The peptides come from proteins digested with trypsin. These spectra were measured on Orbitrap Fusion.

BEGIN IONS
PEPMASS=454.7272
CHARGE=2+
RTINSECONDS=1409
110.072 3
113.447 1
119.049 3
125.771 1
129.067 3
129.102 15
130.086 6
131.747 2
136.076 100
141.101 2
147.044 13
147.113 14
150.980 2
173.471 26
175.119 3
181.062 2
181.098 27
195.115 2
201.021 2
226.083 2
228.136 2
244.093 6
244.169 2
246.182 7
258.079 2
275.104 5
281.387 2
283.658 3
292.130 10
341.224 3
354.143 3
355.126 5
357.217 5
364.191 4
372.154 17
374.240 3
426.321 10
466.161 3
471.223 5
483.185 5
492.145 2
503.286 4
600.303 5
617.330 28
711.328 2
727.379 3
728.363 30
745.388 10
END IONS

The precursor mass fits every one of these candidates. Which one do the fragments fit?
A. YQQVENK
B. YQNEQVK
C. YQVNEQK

Answer: B
The number of matched b and y ions is 4 for A, 7 for B and 4 for C.

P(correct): 99%
Peak labels:
- 129.102: y1-H2O
- 130.086: y1-NH3
- 136.076: immonium Y
- 147.113: y1
- 226.083: int(NE-H2O)
- 228.136: int(QV)
- 244.093: int(NE)
- 246.182: y2
- 275.104: b2-NH3
- 292.130: b2
- 354.143: int(QNE-H2O)
- 357.217: y3-NH3
- 364.191: y6-H2O++
- 372.154: int(QNE)
- 374.240: y3
- 471.223: int(NEQV)
- 503.286: y4
- 600.303: y5-NH3
- 617.330: y5
- 727.379: y6-H2O
- 728.363: y6-NH3
- 745.388: y6